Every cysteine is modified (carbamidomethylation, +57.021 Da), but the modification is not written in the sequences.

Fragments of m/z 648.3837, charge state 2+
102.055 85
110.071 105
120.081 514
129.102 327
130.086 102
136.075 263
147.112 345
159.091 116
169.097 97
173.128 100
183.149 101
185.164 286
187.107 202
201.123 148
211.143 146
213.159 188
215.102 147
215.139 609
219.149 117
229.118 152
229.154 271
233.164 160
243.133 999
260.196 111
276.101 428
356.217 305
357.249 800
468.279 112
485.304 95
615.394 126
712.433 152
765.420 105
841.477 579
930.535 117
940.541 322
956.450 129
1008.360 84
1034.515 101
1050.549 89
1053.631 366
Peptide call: LELVENLQPLK - high
Modified residues: none; Calculated monoisotopic mass: 1294.7497 Da; Precursor error: +2.5 ppm; Intensity explained: 66%; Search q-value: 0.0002; Protein match: Uncharacterized protein LOC116298219 isoform X1 (LOC116298219, A0A6P8IAZ5); Residues: 21-31
Assignments: immonium E 102.06, y1-H2O 129.10, y1-NH3 130.09, y1 147.11, internal-PL-CO 183.15, internal-LV-CO 185.16, internal-VE-CO 201.12, internal-PL 211.14, internal-LV 213.16, a2 215.14, internal-VE 229.12, b2 243.13, y2 260.20, b3 356.22, y3 357.25, y4-NH3 468.28, y4 485.30, y6 712.43, y7 841.48, y8 940.54, y9 1053.63

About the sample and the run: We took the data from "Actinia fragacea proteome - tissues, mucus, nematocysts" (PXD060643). Organism(s): Actinia fragacea. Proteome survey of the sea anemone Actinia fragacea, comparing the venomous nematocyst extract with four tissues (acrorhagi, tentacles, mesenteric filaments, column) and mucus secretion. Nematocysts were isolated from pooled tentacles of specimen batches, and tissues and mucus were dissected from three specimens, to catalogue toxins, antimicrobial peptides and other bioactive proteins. Cleavage enzyme: trypsin. What were the spectra measured on? Q Exactive HF.